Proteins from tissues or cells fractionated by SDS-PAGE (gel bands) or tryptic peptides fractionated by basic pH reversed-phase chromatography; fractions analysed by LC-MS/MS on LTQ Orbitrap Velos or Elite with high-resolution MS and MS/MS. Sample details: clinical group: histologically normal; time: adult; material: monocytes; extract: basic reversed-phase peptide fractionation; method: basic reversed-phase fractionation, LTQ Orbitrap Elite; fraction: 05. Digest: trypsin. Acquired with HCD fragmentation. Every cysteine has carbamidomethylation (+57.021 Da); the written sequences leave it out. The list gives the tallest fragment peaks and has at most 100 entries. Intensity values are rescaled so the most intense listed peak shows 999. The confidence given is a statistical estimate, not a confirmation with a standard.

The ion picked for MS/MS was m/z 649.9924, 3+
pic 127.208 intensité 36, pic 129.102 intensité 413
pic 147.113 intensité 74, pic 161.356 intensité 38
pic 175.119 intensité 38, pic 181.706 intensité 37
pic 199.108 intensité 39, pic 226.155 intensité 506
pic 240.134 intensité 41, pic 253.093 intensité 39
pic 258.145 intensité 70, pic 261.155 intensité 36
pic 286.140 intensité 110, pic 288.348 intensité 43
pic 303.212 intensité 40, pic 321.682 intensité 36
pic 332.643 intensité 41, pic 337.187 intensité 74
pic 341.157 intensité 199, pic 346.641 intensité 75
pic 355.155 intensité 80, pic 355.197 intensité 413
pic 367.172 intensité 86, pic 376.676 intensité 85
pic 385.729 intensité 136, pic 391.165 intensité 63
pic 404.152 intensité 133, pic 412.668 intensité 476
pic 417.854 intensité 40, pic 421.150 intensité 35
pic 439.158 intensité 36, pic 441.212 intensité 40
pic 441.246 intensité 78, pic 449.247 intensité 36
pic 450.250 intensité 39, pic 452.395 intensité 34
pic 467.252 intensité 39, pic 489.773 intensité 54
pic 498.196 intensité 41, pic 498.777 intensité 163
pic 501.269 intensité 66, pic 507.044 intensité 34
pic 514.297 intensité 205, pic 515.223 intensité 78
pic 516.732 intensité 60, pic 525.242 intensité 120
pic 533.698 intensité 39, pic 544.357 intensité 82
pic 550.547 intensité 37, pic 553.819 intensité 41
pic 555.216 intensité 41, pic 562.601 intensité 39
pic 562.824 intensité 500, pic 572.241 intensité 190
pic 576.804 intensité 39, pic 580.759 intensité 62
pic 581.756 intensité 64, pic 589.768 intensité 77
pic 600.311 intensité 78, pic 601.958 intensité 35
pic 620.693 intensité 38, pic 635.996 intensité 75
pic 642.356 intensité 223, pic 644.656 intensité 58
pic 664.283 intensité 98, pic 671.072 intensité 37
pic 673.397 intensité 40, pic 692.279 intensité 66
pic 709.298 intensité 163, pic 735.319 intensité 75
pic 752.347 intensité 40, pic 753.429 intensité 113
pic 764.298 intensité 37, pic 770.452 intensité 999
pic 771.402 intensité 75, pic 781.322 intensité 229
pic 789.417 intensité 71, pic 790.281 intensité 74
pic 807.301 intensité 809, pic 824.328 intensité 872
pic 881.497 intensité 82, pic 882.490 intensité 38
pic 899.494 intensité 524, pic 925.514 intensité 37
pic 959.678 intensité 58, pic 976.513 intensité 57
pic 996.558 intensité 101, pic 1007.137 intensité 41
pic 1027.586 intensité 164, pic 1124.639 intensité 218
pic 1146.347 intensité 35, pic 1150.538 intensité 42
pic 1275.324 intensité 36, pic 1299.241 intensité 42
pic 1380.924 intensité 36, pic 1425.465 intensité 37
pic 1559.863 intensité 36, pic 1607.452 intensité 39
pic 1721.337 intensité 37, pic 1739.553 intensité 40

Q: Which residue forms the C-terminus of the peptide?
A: Lysine (K)

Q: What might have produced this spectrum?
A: [Carbamyl]-RGEEGHDPKEPEQLRK (prob. 0.99)

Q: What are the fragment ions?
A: y1 (147.113), y2 (303.212), y4 (544.357), y5 (673.397), y6 (770.452), y6²⁺ (385.729), y7 (899.494), y7²⁺ (450.250), y8 (1027.586), y8²⁺ (514.297), y9 (1124.639), y9²⁺ (562.824), b4 (515.223), b5 (572.241), b6 (709.298), b6²⁺ (355.155), b7 (824.328), b7²⁺ (412.668), b9²⁺ (525.242), b10²⁺ (589.768), y1-H2O (129.102), y6-NH3 (753.429), y7-H2O²⁺ (441.246), y9-H2O²⁺ (553.819), b4-NH3 (498.196), b5-NH3 (555.216), b6-NH3 (692.279), b6-NH3²⁺ (346.641), b7-NH3 (807.301), b7-NH3²⁺ (404.152), b9-NH3²⁺ (516.732), b10-H2O²⁺ (580.759), PK internal (226.155), KE-H2O internal (240.134), HD internal (253.093), KE internal (258.145), PKE-H2O internal (337.187), PKE internal (355.197), EGHD internal (439.158)

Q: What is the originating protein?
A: Heterogeneous nuclear ribonucleoprotein A3 (HNRNPA3, P51991), residues 21 to 36.